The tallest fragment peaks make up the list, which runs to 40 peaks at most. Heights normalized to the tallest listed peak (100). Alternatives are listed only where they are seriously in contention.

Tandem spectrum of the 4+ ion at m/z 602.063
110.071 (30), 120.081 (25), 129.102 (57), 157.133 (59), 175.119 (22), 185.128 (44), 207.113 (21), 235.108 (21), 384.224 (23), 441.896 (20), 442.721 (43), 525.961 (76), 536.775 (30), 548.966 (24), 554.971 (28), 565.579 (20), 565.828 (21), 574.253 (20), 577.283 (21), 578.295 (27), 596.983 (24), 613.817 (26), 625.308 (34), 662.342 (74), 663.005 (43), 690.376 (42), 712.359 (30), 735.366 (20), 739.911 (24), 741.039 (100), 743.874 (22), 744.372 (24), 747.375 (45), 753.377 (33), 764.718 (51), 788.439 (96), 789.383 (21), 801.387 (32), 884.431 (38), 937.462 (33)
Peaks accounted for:
y1: 175.119
y7: 747.375
y8: 884.431
y8^2: 442.721
y11^2: 578.295
y12^2: 613.817
y13^2: 662.342
y13^3: 441.896
y14^2: 743.874
y15^2: 801.387
y18^2: 937.462
y18^3: 625.308
y19^3: 663.005
y21^3: 741.039
y22^3: 764.718
b2: 185.128
b22^3: 744.372
y14-NH3^2: 735.366
a2: 157.133
internal SF-CO: 207.113
internal SF: 235.108
imm. H: 110.071
imm. F: 120.081
What it could be:
1. LASFLSGKDYPASAIHGDKSQGR, probability 0.99
PTMs: none
Monoisotopic mass: 2404.2135 Da
Explained intensity: 59%
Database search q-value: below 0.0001
Protein: DEAD-box ATP-dependent RNA helicase RhpA (Amuc_0015, B2UL73)
Location: 265-287
Taxon: Akkermansia muciniphila
Precursor neutral mass: 2404.223 Da
Stretches of unproven order: S3-F4, S6-K8, S13-I15, G17-G22

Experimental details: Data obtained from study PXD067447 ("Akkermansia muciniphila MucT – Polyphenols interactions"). Organism of origin: Akkermansia muciniphila ATCC BAA-835. Sample conditions: strain: MucT (ATCC BAA-835); material: cells; medium: basal medium; treatment: vehicle control; time: 12 h. Proteolysis: trypsin. The spectra come from Orbitrap Exploris 480, and fragmentation was by HCD.